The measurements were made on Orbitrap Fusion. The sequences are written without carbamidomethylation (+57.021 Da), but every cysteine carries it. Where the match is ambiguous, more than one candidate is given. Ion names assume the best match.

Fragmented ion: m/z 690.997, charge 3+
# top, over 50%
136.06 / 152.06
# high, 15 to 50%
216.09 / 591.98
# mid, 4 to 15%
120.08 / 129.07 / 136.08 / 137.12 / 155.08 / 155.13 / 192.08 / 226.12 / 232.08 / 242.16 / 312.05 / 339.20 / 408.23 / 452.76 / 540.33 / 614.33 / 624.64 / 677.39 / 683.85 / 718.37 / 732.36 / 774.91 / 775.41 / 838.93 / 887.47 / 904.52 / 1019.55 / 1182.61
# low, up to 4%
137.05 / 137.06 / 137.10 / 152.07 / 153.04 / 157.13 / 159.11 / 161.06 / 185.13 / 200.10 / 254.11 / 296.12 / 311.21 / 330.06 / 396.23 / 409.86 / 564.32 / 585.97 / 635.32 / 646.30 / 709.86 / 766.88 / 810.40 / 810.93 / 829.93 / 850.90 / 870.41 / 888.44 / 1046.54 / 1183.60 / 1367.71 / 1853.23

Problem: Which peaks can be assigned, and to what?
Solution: 226.12 -> internal-GAP; 540.33 -> y5; 339.20 -> y6^2+; 683.85 -> y13^2+; 718.37 -> y14-H3PO4^2+; 677.39 -> y6; 137.12 -> y1-H2O; 624.64 -> y18^3+; 136.08 -> Imm-Y; 838.93 -> y17-H3PO4^2+; 452.76 -> y9^2+; 775.41 -> y15-H3PO4^2+ isotope; 904.52 -> y9; 774.91 -> y15-H3PO4^2+; 1019.55 -> y10; 242.16 -> y2; 1182.61 -> y11; 129.07 -> b2; 155.13 -> y1; 200.10 -> b3; 850.90 -> y16-NH3^2+; 635.32 -> y12^2+

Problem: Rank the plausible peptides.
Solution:
1. AGAPGALS[+79.9663]PSYDGGLHGLQSK[+8.0142] [99%]